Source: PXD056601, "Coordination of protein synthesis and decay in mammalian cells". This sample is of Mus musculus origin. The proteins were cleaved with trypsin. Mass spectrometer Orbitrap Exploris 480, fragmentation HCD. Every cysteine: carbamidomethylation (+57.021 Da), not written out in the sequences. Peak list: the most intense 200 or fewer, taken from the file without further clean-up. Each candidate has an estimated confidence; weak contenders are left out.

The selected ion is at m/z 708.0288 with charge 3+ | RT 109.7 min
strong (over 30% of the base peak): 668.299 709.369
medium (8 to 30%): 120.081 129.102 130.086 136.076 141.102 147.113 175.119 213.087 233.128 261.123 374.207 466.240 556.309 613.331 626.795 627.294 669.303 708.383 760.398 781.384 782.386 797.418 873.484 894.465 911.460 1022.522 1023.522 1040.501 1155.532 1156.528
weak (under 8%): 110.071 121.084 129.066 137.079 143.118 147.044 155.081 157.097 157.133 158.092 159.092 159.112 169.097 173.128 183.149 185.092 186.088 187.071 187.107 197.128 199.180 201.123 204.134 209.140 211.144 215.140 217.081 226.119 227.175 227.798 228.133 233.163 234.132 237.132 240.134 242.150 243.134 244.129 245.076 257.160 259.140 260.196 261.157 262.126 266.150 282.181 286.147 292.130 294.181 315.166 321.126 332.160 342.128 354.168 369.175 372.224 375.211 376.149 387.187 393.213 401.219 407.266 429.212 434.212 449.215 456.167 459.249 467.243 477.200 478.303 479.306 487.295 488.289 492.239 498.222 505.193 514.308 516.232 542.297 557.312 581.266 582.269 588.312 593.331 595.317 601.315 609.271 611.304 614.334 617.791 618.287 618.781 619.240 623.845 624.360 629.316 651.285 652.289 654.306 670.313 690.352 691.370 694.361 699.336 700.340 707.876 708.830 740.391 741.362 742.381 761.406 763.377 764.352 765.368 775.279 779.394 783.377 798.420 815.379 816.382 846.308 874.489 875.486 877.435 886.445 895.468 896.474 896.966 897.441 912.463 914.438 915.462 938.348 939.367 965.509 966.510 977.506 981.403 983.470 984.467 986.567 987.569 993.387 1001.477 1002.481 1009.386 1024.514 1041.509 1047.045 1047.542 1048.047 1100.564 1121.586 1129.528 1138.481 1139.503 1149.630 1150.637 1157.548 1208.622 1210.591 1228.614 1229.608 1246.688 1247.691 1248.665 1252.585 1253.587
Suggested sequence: EKEEIEGVSVGAILSDYQR
How sure: 99%
Molecular formula: C91H148N24O34
Theoretical neutral mass: 2121.0590 Da
Error: +2.6 ppm
Intensity explained: 28%
Species: Mus musculus
Observed mass: 2121.065 Da
Residues whose order the peaks leave open: E1-E3, E6-G7, Y17-Q18
Labelled peaks: Imm-Y at 136.076, Imm-Y isotope at 137.079, y1-17 at 158.092, y1 at 175.119, b3-18^2+ at 185.092, GVS-18 internal at 226.119, VGA internal at 228.133, b2-18 at 240.134, GAI internal at 242.150, GVS internal at 244.129, y2-17 at 286.147, b5^2+ at 315.166, b3-18 at 369.175, b3 at 387.187, y3-17 at 449.215, y3 at 466.240, y3 isotope at 467.243, b9-18^2+ at 492.239, b4-18 at 498.222, b4 at 516.232, y4 at 581.266, y4 isotope at 582.269, a5 at 601.315, b5-18 at 611.304, b5 at 629.316, y5 at 668.299, y5 isotope at 669.303, y6-18 at 763.377, y6-17 at 764.352, y6 at 781.384, y6 isotope at 782.386, b7 at 815.379, b7 isotope at 816.382, y7-17 at 877.435, a8 at 886.445, y7 at 894.465, y7 isotope at 895.468, y7 2nd isotope at 896.474, b8 at 914.438, y8 at 965.509, y8 isotope at 966.510, b9-18 at 983.470, b9-18 isotope at 984.467, b9 at 1001.477, b9 isotope at 1002.481, y9 at 1022.522, y9 isotope at 1023.522, y10 at 1121.586, y11 at 1208.622, b12-18 at 1210.591, b12 at 1228.614, b12 isotope at 1229.608
Probably co-isolated: YPDENGFDAFLK/2 at m/z 708.33, with y1 at 147.113, y2 at 260.196, b2 at 261.123, b3 at 376.149, y3 at 407.266, y4 at 478.303, b4 at 505.193, y5 at 593.331, y7 at 797.418, y8 at 911.460, b8 at 938.348, b9 at 1009.386, y9 at 1040.501, y10 at 1155.532, y11 at 1252.585